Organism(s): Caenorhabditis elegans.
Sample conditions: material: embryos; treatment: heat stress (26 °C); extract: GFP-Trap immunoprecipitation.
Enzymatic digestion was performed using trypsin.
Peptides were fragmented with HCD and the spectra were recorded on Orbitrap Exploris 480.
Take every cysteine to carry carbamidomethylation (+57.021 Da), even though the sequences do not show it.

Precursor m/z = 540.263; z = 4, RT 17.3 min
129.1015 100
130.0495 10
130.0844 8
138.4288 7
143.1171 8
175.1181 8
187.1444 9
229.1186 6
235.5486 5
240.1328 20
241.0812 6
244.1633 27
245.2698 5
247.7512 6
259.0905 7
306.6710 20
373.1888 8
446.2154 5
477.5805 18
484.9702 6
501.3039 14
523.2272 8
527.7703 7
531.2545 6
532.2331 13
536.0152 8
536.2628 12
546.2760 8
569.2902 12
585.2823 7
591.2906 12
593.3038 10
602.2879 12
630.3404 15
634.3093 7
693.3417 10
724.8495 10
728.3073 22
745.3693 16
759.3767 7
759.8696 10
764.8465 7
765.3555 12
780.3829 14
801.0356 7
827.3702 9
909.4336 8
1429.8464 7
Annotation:
y(2)+ +PK	244.1633
y(4)+ +EK	501.3039
y(5)+ +E	630.3404
y(6)+ +D	745.3693
y(6)++	373.1888
y(10)++	602.2879
y(12)+++ +VK	477.5805
y(15)+++ +PED	591.2906
b(1)+ +(+42.01)-S	130.0495
b(2)+ +E	259.0905
b(6)+	728.3073
b(7)+ +V	827.3702
b(9)++ +KV	527.7703
b(13)++	764.8465
y(1)-H2O+	129.1015
y(1)-NH3+	130.0844
y(5)-H2O++	306.6710
b(2)-H2O+	241.0812
precursor-NH3++++	536.0152
int PEDVK	569.2902
precursor-NH3++++ iso1	536.2628
Proposed peptide: (+42.01)-SEKPEDVKVEETDEEKPK (99%)
Mods: acetylation on the N-terminus
Formula: C91H148N22O38
Monoisotopic mass: 2157.0325 Da
Bonds covered: 11 of 17
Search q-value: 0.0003
From protein: BSD domain-containing protein (CELE_Y97E10AR.6, Q965R9)
Neutral mass: 2157.023 Da